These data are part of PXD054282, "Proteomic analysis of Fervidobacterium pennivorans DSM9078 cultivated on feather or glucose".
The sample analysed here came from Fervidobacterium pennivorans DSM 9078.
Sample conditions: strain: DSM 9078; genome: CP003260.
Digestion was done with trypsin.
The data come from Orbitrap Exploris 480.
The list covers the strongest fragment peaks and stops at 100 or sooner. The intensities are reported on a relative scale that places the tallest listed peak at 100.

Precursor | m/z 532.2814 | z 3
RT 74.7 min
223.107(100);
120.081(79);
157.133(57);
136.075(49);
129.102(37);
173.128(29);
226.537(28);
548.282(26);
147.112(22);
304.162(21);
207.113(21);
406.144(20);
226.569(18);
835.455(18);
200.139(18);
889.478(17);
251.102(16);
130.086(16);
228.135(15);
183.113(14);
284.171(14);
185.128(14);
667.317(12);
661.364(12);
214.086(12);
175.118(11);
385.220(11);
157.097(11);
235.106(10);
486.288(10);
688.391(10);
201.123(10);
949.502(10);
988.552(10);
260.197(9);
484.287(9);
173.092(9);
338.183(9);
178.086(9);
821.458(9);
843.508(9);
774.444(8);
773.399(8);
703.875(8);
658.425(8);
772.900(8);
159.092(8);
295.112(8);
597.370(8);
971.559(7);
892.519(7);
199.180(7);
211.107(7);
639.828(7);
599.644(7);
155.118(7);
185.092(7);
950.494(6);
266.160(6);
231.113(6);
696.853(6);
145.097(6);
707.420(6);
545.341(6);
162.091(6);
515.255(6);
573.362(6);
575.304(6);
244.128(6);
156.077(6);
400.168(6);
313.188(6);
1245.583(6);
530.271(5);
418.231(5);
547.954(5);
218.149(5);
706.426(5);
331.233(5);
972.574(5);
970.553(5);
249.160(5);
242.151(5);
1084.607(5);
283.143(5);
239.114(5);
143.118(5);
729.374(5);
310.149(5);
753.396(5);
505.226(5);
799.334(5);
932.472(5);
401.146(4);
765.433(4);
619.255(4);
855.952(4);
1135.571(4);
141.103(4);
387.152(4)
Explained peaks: 147.112 y1+, 284.171 y2+, 385.220 y3+, 548.282 y4+, 661.364 y5+, 774.444 y6+, 889.478 y7+, 988.552 y8+, 1135.571 y9+, 185.128 b2+, 313.188 b3+, 129.102 y1-H2O+, 130.086 y1-NH3+, 266.160 y2-H2O+, 530.271 y4-H2O+, 970.553 y8-H2O+, 696.853 y11-H2O++, 753.396 y12-H2O++, 157.133 a2+, 120.081 imm(F), 136.075 imm(Y)
Peptide: ALQFM[+15.9949]VDLIYTHK (confidence 99%)
Modifications: oxidation on M5; Error: -0.1 ppm; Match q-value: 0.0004; Protein: Carbohydrate ABC transporter substrate-binding protein, CUT1 family (Ferpe_0504, H9UAU9); Position in protein: 221-233; Taxon: Fervidobacterium pennivorans; Measured neutral mass: 1593.822 Da; Residues the ladder does not order: A1-L2